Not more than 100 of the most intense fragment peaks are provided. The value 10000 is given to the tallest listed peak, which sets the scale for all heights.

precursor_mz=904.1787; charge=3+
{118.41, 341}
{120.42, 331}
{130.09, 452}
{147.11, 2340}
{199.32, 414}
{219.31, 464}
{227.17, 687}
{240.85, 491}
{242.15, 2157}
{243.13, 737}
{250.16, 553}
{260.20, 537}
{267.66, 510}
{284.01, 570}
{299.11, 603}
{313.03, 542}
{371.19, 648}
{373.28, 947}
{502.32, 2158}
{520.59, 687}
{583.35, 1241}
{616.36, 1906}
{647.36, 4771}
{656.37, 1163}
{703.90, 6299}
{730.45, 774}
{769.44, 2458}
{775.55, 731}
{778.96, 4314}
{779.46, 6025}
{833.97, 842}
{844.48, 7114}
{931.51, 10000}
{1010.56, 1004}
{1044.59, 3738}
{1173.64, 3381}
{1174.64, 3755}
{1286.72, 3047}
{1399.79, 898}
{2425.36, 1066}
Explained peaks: y1 = 147.11, y2 = 260.20, y3 = 373.28, y4 = 502.32, y5 = 616.36, y7 = 844.48, y8 = 931.51, y9 = 1044.59, y10 = 1173.64, y11 = 1286.72, b2 = 242.15, b3 = 371.19, b5 = 583.35, b9 = 1010.56, y1-NH3 = 130.09, int(LL) = 227.17, int(Q[Deamidated]L) = 243.13, y10+i = 1174.64
Shortlist:
* IQQ[Deamidated]LVQDIASLTLLEISDLNELLK, fair
* IQ[Deamidated]QLVQDIASLTLLEISDLNELLK, speculative
Too few site-determining ions to place the modification firmly.
Protein match: Large ribosomal subunit protein bL12m (MRPL12, P52815) | Protein positions: 64-87 | Species: Homo sapiens

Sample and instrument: Sample source (organism): Homo sapiens. Proteolytic enzyme: trypsin. The fragmentation method was HCD.